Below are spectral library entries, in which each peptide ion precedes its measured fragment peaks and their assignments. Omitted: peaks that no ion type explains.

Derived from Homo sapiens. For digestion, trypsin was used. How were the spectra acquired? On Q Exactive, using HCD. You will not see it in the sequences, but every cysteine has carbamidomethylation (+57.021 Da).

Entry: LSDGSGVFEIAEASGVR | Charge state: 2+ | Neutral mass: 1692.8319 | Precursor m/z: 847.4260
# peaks
- moz=120.081 int=0.35 assignment=immonium F
- moz=158.092 int=0.05 assignment=y(1)-NH3
- moz=173.129 int=0.27 assignment=a(2)
- moz=175.120 int=0.41 assignment=y(1)
- moz=201.124 int=0.11 assignment=b(2)
- moz=277.119 int=0.09 assignment=int. FE
- moz=298.140 int=0.08 assignment=b(3)-H2O
- moz=489.281 int=0.12 assignment=y(5)
- moz=618.322 int=0.24 assignment=y(6)
- moz=689.356 int=0.65 assignment=y(7)
- moz=802.444 int=0.52 assignment=y(8)
- moz=931.498 int=0.34 assignment=y(9)
- moz=1078.558 int=1.00 assignment=y(10)
- moz=1177.624 int=0.11 assignment=y(11)
//
Reliability: 0.99

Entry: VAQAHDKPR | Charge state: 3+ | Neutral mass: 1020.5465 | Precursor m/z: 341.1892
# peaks
- moz=72.082 int=1.00 assignment=immonium V
- moz=84.045 int=0.10 assignment=immonium Q-NH3
- moz=84.082 int=0.09 assignment=immonium K-NH3
- moz=101.072 int=0.03 assignment=immonium Q
- moz=110.072 int=0.30 assignment=immonium H
- moz=112.088 int=0.02 assignment=immonium R-NH3
- moz=143.118 int=0.10 assignment=a(2)
- moz=175.120 int=0.11 assignment=y(1)
- moz=200.104 int=0.12 assignment=int. AQ
- moz=209.104 int=0.07 assignment=int. AH
- moz=253.094 int=0.03 assignment=int. HD
- moz=272.173 int=0.09 assignment=y(2)
- moz=326.681 int=0.25 assignment=y(5)++
- moz=362.200 int=0.10 assignment=y(6)++
- moz=400.270 int=0.18 assignment=y(3)
- moz=417.224 int=0.08 assignment=y(7)-H2O++
- moz=417.716 int=0.17 assignment=y(7)-NH3++
- moz=515.293 int=0.12 assignment=y(4)
- moz=652.350 int=0.08 assignment=y(5)
- moz=723.390 int=0.09 assignment=y(6)
//
Reliability: 0.99

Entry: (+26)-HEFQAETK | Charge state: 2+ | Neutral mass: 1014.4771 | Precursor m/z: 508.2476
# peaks
- moz=84.046 int=0.47 assignment=immonium E-H2O
- moz=84.082 int=1.00 assignment=immonium K-NH3
- moz=101.072 int=0.09 assignment=immonium Q
- moz=101.108 int=0.05 assignment=immonium K
- moz=110.072 int=0.73 assignment=immonium H
- moz=120.082 int=0.26 assignment=immonium F
- moz=130.087 int=0.54 assignment=y(1)-NH3
- moz=136.087 int=0.60 assignment=a(1)
- moz=147.114 int=0.56 assignment=y(1)
- moz=164.083 int=0.43 assignment=b(1)
- moz=230.151 int=0.09 assignment=y(2)-H2O
- moz=248.162 int=0.53 assignment=y(2)
- moz=265.131 int=0.19 assignment=a(2)
- moz=293.125 int=0.53 assignment=b(2)
- moz=440.193 int=0.09 assignment=b(3)
- moz=448.236 int=0.07 assignment=y(4)
- moz=540.257 int=0.05 assignment=a(4)
- moz=568.256 int=0.28 assignment=b(4)
- moz=639.291 int=0.24 assignment=b(5)
//
Reliability: 0.90